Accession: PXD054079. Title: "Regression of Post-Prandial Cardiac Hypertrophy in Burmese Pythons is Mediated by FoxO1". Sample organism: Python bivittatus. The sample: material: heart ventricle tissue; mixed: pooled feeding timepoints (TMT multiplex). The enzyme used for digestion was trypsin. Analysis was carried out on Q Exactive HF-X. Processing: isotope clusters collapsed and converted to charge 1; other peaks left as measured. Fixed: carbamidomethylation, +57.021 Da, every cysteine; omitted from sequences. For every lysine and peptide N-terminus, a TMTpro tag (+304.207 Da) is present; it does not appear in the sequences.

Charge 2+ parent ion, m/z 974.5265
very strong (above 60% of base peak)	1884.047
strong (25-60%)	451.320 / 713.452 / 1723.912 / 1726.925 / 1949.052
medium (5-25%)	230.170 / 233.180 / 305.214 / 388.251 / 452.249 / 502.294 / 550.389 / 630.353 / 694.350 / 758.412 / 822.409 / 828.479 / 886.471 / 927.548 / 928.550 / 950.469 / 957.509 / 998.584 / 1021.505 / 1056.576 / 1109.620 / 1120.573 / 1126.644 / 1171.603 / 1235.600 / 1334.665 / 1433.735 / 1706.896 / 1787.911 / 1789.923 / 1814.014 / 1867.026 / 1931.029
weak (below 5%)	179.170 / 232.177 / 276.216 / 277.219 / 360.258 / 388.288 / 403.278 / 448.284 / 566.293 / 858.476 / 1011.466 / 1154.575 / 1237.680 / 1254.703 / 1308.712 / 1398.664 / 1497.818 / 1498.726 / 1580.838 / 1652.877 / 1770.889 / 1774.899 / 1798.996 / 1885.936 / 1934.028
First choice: M[+15.9949]NQQQAVDYVK - firm, 99%
Mods: oxidation on M1
Calculated mass: 1947.0381 Da
Precursor error: +0.2 ppm
Intensity explained: 48%
Cleavages seen: 10 of 10
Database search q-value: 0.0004
Protein match: NADPH--cytochrome P450 reductase (LOC103048009, A0A9F2WD62)
Measured neutral mass: 1947.038 Da
Explained peaks:
m/z 305.214: intact tag
m/z 451.320: y1
m/z 452.249: b1
m/z 502.294: b2-CH4SO
m/z 550.389: y2
m/z 566.293: b2
m/z 630.353: b3-CH4SO
m/z 694.350: b3
m/z 713.452: y3
m/z 758.412: b4-CH4SO
m/z 822.409: b4
m/z 828.479: y4
m/z 886.471: b5-CH4SO
m/z 927.548: y5
m/z 950.469: b5
m/z 957.509: b6-CH4SO
m/z 998.584: y6
m/z 1021.505: b6
m/z 1056.576: b7-CH4SO
m/z 1109.620: y7-NH3
m/z 1120.573: b7
m/z 1126.644: y7
m/z 1171.603: b8-CH4SO
m/z 1235.600: b8
m/z 1237.680: y8-NH3
m/z 1254.703: y8
m/z 1334.665: b9-CH4SO
m/z 1398.664: b9
m/z 1433.735: b10-CH4SO